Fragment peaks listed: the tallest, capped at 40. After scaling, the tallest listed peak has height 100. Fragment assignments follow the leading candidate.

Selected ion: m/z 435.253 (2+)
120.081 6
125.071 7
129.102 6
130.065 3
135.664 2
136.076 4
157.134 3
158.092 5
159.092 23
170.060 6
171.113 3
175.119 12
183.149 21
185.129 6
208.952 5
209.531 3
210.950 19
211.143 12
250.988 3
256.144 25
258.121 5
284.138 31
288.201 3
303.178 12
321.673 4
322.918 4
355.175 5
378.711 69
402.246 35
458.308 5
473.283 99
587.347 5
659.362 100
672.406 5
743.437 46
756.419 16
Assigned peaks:
158.092,y1-NH3
159.092,W immonium
175.119,y1
183.149,a2
211.143,b2
256.144,int(PW-CO)
258.121,int(WA)
284.138,int(PW)
288.201,y2
321.673,y5-NH3++
355.175,int(PWA)
378.711,y6++
402.246,y3
473.283,y4
659.362,y5
756.419,y6
Assignment: IPWANLR (0.70) / LPWAVAGR (0.20)
Different peptides fit this precursor.
Neutral mass: 868.491 Da

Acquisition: The sample under study is from Homo sapiens. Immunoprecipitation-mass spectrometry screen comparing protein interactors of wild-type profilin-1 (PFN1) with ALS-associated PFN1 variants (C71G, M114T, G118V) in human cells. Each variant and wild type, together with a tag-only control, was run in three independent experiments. The peptides come from proteins digested with trypsin. Fragmentation was carried out by HCD, with Q Exactive as the instrument.